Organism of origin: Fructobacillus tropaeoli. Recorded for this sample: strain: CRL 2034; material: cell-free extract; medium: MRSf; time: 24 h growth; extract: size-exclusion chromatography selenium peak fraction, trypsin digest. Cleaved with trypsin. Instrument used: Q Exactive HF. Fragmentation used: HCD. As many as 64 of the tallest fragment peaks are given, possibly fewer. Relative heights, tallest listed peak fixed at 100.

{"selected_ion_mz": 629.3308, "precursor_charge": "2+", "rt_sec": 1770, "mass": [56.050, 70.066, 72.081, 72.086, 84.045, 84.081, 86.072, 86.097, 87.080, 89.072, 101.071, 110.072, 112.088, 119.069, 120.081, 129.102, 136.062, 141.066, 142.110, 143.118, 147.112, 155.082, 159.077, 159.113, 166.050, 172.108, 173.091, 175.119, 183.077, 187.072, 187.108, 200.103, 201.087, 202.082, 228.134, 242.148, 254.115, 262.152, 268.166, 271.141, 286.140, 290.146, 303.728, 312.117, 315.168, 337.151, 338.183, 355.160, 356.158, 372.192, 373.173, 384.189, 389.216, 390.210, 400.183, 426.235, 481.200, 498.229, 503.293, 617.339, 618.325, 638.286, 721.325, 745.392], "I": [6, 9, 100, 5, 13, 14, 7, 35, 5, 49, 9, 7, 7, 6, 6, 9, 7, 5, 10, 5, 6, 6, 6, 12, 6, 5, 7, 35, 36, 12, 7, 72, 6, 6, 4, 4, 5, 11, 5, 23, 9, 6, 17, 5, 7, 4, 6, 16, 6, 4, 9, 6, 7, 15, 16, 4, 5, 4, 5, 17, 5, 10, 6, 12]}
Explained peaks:
* 175.119 = y1
* 262.152 = y2
* 390.210 = y3
* 503.293 = y4
* 617.339 = y5
* 745.392 = y6
* 200.103 = b2
* 271.141 = b3
* 400.183 = b4
* 183.077 = b2-NH3
* 254.115 = b3-NH3
* 172.108 = a2
* 84.045 = imm(E-H2O)
* 86.097 = imm(L/I)
* 101.071 = imm(Q)
* 112.088 = imm(R-NH3)
Rank 1: AQAEIQNIQSR (99%)
PTMs: none
Bond coverage: 9 of 10
From protein: Protein GrpE (grpE, A0ABM9MM34)
Taxon: Fructobacillus tropaeoli